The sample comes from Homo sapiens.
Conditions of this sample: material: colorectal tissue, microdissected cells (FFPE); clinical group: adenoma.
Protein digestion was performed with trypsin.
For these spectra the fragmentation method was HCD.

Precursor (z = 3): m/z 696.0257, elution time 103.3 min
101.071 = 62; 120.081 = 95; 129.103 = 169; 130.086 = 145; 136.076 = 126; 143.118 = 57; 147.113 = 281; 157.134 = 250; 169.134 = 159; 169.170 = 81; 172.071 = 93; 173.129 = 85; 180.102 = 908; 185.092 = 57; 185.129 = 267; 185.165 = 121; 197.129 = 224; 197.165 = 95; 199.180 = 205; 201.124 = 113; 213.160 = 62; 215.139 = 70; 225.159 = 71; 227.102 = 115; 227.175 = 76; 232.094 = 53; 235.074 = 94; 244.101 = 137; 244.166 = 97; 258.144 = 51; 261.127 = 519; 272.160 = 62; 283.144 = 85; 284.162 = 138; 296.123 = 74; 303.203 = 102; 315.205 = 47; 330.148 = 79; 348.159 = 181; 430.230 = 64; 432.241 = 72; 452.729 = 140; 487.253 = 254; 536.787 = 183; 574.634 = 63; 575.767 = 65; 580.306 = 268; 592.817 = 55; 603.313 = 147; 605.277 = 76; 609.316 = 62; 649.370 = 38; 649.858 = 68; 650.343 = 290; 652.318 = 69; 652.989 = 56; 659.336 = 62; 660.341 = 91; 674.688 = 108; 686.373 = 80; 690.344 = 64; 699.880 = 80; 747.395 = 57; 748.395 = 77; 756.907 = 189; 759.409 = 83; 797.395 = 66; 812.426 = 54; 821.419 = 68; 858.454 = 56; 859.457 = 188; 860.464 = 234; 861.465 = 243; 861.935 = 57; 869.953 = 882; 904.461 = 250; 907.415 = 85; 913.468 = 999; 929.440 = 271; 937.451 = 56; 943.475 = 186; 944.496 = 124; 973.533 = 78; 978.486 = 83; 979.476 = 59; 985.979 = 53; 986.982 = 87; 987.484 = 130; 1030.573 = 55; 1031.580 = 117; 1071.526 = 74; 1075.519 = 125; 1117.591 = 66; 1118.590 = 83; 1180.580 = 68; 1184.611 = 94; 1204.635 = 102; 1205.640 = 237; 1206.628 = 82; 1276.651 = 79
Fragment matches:
y1 +K 147.113
y3 +GV 303.203
y4 +E 432.241
y6 +EE 690.344
y8 +PR 943.475
y9 +Q 1071.526
y10 +L 1184.611
y10^2 592.817
y11^2 +L 649.370
y12^2 +T 699.880
y13^2 +N 756.907
y14^2 +E 821.419
y15^2 +P 869.953
y15^3 580.306
y16^2 +S 913.468
y16^3 609.316
y17^2 +M[Oxidation] 986.982
b2 +LM[Oxidation] 261.127
b3 +S 348.159
y1-H2O 129.103
y1-NH3 130.086
y13-NH3^2 748.395
y14-H2O^2 812.426
y16-H2O^2 904.461
y17-NH3^2 978.486
b2-CH4SO 197.129
b3-CH4SO 284.162
b3-H2O 330.148
precursor-CH4SO^3 674.688
imm(Q) 101.071
y17^2 13C 987.484
Assignment: LM[Oxidation]SPENTLLQPREEEGVK
Reliability: confident
Lower-ranked matches: nothing close
Calculated mass: 2085.0412 Da
Precursor mass error: +6.7 ppm
Residues whose order the peaks leave open: P11-R12, G16-V17